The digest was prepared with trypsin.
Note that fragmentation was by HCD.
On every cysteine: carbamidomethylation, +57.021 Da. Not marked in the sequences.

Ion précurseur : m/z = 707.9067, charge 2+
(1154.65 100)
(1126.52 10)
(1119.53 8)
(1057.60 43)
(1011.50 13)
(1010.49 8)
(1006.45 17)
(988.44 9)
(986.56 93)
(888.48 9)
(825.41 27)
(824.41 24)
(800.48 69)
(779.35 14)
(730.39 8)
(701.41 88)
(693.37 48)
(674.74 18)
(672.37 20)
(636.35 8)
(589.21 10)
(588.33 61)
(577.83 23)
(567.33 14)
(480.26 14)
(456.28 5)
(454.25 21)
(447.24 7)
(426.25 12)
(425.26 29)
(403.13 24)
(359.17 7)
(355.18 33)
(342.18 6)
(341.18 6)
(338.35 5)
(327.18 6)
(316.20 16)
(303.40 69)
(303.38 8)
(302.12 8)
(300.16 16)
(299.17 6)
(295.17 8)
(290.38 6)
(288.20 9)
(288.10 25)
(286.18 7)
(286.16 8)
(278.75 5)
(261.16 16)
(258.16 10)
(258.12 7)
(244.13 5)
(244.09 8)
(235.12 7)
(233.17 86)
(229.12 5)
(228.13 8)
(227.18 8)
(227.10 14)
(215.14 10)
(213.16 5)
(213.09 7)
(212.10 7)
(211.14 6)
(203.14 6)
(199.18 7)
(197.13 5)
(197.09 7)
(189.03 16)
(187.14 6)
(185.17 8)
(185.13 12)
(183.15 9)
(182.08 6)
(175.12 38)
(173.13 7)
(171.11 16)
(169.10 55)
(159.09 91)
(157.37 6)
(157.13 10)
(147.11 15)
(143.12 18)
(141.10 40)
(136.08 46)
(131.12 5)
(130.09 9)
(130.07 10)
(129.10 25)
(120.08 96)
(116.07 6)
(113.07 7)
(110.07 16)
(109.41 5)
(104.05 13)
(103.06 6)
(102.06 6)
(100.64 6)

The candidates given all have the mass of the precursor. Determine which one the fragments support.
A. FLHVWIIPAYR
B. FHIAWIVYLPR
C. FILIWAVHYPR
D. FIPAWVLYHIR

D; FIPAWVLYHIR.

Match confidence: 0.99
Labelled peaks: 110.07 H immonium; 120.08 F immonium; 136.08 Y immonium; 141.10 internal-PA-CO; 159.09 W immonium; 169.10 internal-PA; 175.12 y1; 183.15 internal-IP-CO; 185.17 internal-VL-CO; 211.14 internal-IP; 213.16 internal-VL; 233.17 a2; 258.12 internal-AW; 258.16 internal-WV-CO; 261.16 b2; 286.16 internal-WV; 288.20 y2; 355.18 internal-PAW; 425.26 y3; 454.25 internal-PAWV; 567.33 internal-PAWVL; 577.83 y9 2+; 588.33 y4; 701.41 y5; 730.39 internal-PAWVLY; 800.48 y6; 986.56 y7; 1057.60 y8; 1154.65 y9